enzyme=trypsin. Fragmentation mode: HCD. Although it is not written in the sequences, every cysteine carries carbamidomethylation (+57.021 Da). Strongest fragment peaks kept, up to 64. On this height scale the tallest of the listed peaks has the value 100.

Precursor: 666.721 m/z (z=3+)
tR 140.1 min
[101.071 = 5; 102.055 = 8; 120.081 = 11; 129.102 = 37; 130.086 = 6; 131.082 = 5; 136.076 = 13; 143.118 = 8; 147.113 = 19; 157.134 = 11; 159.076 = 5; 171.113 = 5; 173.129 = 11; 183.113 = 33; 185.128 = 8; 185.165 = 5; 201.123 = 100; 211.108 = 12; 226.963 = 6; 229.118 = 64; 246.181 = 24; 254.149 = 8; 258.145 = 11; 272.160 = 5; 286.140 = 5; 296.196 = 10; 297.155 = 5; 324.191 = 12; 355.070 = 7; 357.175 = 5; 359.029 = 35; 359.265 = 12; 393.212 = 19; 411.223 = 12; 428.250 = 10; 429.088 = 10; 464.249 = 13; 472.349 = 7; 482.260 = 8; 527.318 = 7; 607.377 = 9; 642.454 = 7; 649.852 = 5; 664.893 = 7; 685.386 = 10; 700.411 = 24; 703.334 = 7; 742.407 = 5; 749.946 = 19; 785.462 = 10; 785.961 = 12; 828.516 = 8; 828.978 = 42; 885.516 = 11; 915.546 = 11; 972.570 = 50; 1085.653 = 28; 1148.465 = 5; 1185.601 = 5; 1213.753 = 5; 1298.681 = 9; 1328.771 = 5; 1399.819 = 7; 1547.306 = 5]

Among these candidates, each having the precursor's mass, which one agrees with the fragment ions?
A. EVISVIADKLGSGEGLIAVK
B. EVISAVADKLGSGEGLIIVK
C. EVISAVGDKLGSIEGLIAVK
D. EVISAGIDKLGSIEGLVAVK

B, EVISAVADKLGSGEGLIIVK.

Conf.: firm, 99%
Matched peaks: 201.123 [a2]; 229.118 [b2]; 972.570 [y10]; 828.978 [y17++]; 129.102 [y1-H2O]; 1085.653 [y11]; 246.181 [y2]; 700.411 [y14++]; 147.113 [y1]; 749.946 [y15++]; 359.265 [y3]; 785.961 [y16++ iso1]; 324.191 [b3-H2O]; 411.223 [b4-H2O]; 211.108 [b2-H2O]; 258.145 [internal-SAV]; 885.516 [y18++]; 915.546 [y9]; 785.462 [y16++]; 428.250 [internal-ADKL]; 607.377 [y12++]; 828.516 [y8]; 254.149 [internal-ISA-H2O]; 143.118 [internal-AV-CO]; 102.055 [a1]; 482.260 [b5-H2O]; 1399.819 [y14]; 664.893 [y13++]; 642.454 [y6]; 472.349 [y4]; 130.086 [y1-NH3]; 159.076 [internal-SA]; 272.160 [internal-ISA]; 286.140 [internal-VAD]; 1213.753 [y12]; 131.082 [internal-SA-CO]; 1328.771 [y13]; 357.175 [internal-AVAD]; 171.113 [internal-AV]